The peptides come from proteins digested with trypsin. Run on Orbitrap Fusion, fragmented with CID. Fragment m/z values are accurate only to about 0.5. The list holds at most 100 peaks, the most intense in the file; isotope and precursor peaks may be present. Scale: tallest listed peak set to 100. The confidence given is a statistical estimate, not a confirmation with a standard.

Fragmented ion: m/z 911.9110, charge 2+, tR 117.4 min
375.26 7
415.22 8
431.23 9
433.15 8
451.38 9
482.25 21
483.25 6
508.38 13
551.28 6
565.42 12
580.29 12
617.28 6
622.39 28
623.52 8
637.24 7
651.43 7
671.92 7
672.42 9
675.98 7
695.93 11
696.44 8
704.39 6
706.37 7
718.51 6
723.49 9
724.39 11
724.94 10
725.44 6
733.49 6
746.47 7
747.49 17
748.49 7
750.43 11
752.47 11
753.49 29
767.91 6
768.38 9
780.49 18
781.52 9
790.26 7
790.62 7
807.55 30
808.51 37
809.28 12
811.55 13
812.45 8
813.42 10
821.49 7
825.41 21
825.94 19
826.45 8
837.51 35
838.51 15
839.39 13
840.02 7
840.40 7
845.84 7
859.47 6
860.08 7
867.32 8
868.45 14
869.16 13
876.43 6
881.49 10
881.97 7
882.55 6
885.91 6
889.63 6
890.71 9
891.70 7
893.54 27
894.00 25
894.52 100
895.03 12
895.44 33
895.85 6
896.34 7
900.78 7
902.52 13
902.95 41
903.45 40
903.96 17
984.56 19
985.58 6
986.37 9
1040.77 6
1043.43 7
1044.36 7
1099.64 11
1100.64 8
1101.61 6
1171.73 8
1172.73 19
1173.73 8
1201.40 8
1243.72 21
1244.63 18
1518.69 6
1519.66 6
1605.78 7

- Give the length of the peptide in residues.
  Residue count: 16.

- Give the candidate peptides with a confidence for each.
  1) [Acetyl]-MDSGFGSDFGGTGGGK[iTRAQ8plex] | high

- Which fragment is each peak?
  b4-H2O = 415.22, b4 = 433.15, y1 = 451.38, y2 = 508.38, y3 = 565.42, b5 = 580.29, y4 = 622.39, y4 isotope = 623.52, b6 = 637.24, y12++ = 695.93, y5 = 723.49, b7 or y13++ = 724.39, y14++ = 767.91, y6 = 780.49, y6 isotope = 781.52, y15++ = 825.41, y7 = 837.51, y7 isotope = 838.51, parent-H2O++ = 902.95, y8 = 984.56, y8 isotope = 985.58, b9 = 986.37, b10 = 1043.43, y9 = 1099.64, y9 isotope = 1100.64, b12 = 1201.40, y11 = 1243.72, y11 isotope = 1244.63

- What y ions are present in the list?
  y1, y2, y3, y4, y5, y6, y7, y8, y9, y11, y12, y14 and y15.